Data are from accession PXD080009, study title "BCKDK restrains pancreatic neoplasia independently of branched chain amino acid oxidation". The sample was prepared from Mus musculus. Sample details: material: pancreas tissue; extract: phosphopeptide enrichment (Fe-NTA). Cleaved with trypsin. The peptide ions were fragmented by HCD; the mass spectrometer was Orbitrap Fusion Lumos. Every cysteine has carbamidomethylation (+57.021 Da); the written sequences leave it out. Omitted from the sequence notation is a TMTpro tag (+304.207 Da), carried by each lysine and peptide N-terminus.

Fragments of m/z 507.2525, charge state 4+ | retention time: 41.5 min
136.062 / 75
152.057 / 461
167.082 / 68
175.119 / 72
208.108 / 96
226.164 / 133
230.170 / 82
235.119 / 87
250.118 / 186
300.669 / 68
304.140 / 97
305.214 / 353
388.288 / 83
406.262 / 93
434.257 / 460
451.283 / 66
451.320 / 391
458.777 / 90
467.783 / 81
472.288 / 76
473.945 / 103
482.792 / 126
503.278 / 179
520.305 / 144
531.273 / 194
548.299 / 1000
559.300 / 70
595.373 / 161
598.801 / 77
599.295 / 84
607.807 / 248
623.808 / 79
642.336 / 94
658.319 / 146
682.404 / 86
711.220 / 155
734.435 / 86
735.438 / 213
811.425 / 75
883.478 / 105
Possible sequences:
- ENPPS(ph)PHSNSSGK | 0.99
Elemental formula: C70[13C]14H135N20[15N]4O31P
Monoisotopic mass: 2024.9814 Da
Matched intensity: 54%
Backbone bonds with an ion: 7 of 12
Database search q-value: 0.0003
Precursor neutral mass: 2024.981 Da
Order taken from the database: P3-S5, P6-H7, S8-N9, S11-G12
What each peak is:
136.062 / 75 <?>
152.057 / 461 <?>
167.082 / 68 <?>
175.119 / 72 <?>
208.108 / 96 <?>
226.164 / 133 <y1++>
230.170 / 82 <?>
235.119 / 87 <int. PH>
250.118 / 186 <?>
300.669 / 68 <?>
304.140 / 97 <?>
305.214 / 353 <cleaved tag>
388.288 / 83 <?>
406.262 / 93 <a1>
434.257 / 460 <b1>
451.283 / 66 <?>
451.320 / 391 <y1>
458.777 / 90 <?>
467.783 / 81 <?>
472.288 / 76 <?>
473.945 / 103 <?>
482.792 / 126 <?>
503.278 / 179 <?>
520.305 / 144 <a2>
531.273 / 194 <b2-NH3>
548.299 / 1000 <b2>
559.300 / 70 <y8++>
595.373 / 161 <y3>
598.801 / 77 <?>
599.295 / 84 <?>
607.807 / 248 <?>
623.808 / 79 <b9-H3PO4++>
642.336 / 94 <y10-H3PO4++>
658.319 / 146 <?>
682.404 / 86 <y4>
711.220 / 155 <?>
734.435 / 86 <?>
735.438 / 213 <?>
811.425 / 75 <b5-H3PO4>
883.478 / 105 <y6>